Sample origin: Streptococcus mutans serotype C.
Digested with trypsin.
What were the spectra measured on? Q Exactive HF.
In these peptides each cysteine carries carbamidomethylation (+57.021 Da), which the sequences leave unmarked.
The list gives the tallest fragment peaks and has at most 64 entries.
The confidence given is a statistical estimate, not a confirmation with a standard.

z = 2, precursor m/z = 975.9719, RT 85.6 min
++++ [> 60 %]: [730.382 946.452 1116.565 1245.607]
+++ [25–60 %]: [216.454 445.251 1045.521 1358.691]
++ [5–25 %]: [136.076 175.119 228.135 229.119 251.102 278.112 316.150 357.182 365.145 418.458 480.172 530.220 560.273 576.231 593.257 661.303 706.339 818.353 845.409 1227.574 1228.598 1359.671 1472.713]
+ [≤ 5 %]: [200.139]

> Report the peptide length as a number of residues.
The peptide has 18 residues.

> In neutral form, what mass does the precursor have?
1949.929 Da, which is the difference m/z − 1.00728 multiplied by 2.

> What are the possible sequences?
1. LDSYNIEAVTDGIDAQAR	0.99

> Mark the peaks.
136.076 -> immonium Y, 175.119 -> y1, 200.139 -> internal NI-28, 228.135 -> internal NI, 229.119 -> b2, 251.102 -> internal SY, 278.112 -> internal YN, 316.150 -> b3, 357.182 -> y3-17, 365.145 -> internal SYN, 445.251 -> y4, 480.172 -> internal DSYN, 560.273 -> y5, 576.231 -> b5-17, 593.257 -> b5, 706.339 -> b6, 730.382 -> y7, 818.353 -> b7-17, 845.409 -> y8, 946.452 -> y9, 1045.521 -> y10, 1116.565 -> y11, 1245.607 -> y12, 1358.691 -> y13, 1472.713 -> y14